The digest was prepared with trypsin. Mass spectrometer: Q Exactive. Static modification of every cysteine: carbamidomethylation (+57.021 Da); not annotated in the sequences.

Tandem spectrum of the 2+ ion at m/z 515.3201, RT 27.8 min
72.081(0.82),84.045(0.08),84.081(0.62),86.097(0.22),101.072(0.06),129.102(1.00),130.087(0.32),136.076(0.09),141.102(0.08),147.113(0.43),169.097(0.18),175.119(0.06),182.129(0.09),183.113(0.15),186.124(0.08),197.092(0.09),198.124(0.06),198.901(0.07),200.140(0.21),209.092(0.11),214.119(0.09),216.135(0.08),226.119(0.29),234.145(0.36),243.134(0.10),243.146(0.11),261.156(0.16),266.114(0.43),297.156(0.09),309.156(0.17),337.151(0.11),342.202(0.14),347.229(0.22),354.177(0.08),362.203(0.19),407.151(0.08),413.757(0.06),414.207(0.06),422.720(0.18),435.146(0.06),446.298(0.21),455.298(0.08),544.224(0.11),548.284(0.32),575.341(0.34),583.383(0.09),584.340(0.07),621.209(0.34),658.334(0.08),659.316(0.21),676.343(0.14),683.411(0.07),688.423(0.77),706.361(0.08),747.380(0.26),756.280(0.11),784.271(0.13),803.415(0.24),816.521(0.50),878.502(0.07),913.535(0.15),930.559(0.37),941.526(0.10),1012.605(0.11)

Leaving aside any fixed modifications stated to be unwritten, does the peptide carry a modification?
No.

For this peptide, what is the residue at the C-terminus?
Lysine, K.

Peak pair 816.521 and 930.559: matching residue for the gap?
Delta = 114.038; match: asparagine (N) (residue mass 114.043).

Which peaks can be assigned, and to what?
72.081: immonium V; 84.045: immonium E-H2O; 84.081: immonium K-NH3; 86.097: immonium L/I; 129.102: y1-H2O; 130.087: y1-NH3; 147.113: y1; 186.124: a2; 197.092: b2-NH3; 214.119: b2; 216.135: y2-H2O; 234.145: y2; 243.134: internal LE; 243.146: internal NK; 342.202: internal LEV; 347.229: y3; 446.298: y4; 455.298: b4; 575.341: y5; 584.340: b5; 683.411: b6; 688.423: y6; 816.521: y7; 913.535: y8-NH3; 930.559: y8

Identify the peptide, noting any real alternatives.
VNKLEVLSK [99%]
Likely co-fragmented peptide: EGPAQWTNK, 2+, precursor 515.75. Ions: 261.156: y2; 362.203: y3; 548.284: y4; 676.343: y5; 747.380: y6